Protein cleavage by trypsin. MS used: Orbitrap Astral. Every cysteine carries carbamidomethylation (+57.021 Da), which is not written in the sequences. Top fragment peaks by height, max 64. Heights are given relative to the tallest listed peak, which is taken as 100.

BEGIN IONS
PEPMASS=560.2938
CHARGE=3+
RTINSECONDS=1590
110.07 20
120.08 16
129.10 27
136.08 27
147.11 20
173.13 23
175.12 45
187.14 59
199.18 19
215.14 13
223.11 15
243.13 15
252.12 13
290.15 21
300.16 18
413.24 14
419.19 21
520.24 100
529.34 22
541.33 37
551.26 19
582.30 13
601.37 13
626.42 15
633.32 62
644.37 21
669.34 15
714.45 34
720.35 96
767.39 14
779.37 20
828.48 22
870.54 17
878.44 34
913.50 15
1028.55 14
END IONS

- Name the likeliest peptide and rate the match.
  KIDAILSSMSITEDR - 99%

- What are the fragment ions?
  175.12  y1+
290.15  y2+
419.19  y3+
520.24  y4+
633.32  y5+
720.35  y6+
541.33  b5+
828.48  b8+
1028.55  b10-H2O+
187.14  internal-IT-CO
215.14  internal-IT
300.16  internal-IDA
413.24  internal-IDAI

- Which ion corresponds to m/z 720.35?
  The m/z 720.35 peak is y6+, meaning the last 6 residues (SITEDR), charge 1+.

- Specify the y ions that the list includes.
  y1, y2, y3, y4, y5 and y6.

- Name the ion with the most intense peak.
  The peak at m/z 520.24 comes from y4+, that is, the last 4 residues (TEDR), charge 1+.

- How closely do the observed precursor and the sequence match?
  The mass error is -0.7 ppm, as the calculated m/z is 560.2942.